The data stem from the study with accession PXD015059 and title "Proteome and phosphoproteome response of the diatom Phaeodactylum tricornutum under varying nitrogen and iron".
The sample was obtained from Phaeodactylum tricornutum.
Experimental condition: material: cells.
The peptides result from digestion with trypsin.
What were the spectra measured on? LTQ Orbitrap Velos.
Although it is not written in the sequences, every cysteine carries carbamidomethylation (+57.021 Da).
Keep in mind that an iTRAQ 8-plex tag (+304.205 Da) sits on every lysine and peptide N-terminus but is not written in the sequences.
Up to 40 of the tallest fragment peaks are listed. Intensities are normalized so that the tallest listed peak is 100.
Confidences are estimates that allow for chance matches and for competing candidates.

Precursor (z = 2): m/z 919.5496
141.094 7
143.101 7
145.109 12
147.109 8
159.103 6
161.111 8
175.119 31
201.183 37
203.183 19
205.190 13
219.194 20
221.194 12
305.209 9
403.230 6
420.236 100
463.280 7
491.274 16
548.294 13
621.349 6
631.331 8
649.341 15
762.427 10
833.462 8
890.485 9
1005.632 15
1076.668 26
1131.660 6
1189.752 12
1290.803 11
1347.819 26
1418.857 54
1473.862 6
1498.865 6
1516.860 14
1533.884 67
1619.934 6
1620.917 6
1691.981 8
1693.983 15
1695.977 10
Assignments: {"y1": 175.119, "intact tag": 305.209, "y3": 403.230, "b1": 420.236, "a2": 463.280, "b2": 491.274, "b3": 548.294, "a4": 621.349, "b4-H2O": 631.331, "b4": 649.341, "b5": 762.427, "b6": 833.462, "b7": 890.485, "y6": 1005.632, "y7": 1076.668, "y8": 1189.752, "y9": 1290.803, "y10": 1347.819, "y11": 1418.857}
Leading candidate: DAGTIAGLKVER
Est. probability: 0.99
Mods: only the fixed ones; Mass error: -2.0 ppm; Bond coverage: 9 of 11; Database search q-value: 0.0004; From protein: BiP (Q41074); Location: 188-199; Neutral mass: 1837.085 Da